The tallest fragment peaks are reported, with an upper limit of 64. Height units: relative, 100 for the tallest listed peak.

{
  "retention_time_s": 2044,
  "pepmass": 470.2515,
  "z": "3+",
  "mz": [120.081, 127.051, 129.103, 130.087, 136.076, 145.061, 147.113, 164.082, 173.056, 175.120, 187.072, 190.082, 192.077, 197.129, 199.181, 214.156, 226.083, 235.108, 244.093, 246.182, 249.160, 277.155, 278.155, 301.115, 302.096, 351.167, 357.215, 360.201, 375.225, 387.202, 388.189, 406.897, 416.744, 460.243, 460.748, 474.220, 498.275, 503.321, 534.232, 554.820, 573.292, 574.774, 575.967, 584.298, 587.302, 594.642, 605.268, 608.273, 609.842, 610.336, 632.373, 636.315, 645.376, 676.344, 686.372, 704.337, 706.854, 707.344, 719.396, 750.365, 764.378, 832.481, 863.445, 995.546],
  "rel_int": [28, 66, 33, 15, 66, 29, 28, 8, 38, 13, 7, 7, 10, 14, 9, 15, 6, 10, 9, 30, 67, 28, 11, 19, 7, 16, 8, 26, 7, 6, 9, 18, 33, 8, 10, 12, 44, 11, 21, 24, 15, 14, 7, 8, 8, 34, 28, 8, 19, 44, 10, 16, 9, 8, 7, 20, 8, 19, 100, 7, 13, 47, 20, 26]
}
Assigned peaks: 129.103 (y1-H2O); 130.087 (y1-NH3); 136.076 (Imm-Y); 145.061 (a2); 147.113 (y1); 173.056 (b2); 244.093 (int(DQ)); 246.182 (y2); 249.160 (int(LY-CO)); 277.155 (int(LY)); 301.115 (b3); 357.215 (y3-H2O); 360.201 (y6^2); 375.225 (y3); 416.744 (y7^2); 474.220 (int(SEKE)); 498.275 (y8^2); 503.321 (y4); 554.820 (y9^2); 609.842 (y10-H2O^2); 610.336 (y10-NH3^2); 719.396 (y6); 832.481 (y7); 995.546 (y8)
Sequence: GDQLYISEKEVK
Estimated probability: 0.99
Chemical formula: C62H101N15O22
Theoretical neutral mass: 1407.7246 Da
Error: +5.7 ppm
Bond coverage: 9 of 11
Source protein: Pleckstrin homology domain-containing family O member 1 (PLEKHO1, Q53GL0)
Residues: 50-61
Precursor neutral mass: 1407.733 Da
Order taken from the database: G1-D2, S7-E8

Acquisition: The origin of the sample is Homo sapiens. The sample was digested using trypsin. Fragmentation | HCD.